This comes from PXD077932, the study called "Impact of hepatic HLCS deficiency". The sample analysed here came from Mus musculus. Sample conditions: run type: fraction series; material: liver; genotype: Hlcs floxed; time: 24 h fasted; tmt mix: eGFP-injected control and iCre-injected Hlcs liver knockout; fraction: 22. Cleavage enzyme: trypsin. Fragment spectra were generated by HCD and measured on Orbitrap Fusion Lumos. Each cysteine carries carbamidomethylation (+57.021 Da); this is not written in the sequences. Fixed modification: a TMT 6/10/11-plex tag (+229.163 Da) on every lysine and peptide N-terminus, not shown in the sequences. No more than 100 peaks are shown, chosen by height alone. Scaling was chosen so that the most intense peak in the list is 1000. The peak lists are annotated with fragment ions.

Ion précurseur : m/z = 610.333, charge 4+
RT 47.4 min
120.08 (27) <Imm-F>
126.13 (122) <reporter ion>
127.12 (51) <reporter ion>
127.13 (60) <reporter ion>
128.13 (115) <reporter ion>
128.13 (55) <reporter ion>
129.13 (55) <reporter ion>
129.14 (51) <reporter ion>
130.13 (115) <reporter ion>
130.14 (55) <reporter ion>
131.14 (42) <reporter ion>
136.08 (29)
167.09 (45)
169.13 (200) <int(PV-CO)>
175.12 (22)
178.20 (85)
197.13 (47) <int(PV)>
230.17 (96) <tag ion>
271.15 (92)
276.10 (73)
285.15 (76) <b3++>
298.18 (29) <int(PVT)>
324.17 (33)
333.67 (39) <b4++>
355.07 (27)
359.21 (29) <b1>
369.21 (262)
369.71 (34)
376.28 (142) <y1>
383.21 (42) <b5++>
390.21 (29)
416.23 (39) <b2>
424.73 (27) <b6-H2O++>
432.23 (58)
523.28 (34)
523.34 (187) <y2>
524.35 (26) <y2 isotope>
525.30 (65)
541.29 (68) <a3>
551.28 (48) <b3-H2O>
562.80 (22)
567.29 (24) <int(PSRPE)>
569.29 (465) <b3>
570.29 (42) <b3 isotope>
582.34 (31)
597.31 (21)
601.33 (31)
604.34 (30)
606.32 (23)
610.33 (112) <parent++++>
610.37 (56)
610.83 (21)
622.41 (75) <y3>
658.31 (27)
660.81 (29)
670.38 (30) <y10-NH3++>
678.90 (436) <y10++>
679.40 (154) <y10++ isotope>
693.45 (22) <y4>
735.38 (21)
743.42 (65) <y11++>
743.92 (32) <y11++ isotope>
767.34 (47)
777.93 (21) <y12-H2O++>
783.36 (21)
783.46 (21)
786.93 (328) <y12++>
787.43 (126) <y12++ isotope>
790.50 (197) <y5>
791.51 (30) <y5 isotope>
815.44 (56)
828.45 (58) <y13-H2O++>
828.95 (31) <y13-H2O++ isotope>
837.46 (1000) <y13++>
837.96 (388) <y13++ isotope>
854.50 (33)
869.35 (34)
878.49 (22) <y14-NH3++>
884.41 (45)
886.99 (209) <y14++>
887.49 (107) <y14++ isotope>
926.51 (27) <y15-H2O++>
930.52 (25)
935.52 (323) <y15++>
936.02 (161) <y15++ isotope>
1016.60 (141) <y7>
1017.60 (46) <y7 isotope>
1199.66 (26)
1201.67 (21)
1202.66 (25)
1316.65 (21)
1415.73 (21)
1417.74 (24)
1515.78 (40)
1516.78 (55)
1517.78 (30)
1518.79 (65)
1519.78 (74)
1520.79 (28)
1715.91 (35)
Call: EGH[Oxidation]PVTSEPSRPEPAVFK
ID confidence: moderate
Close rivals: none
Observed mass: 2437.303 Da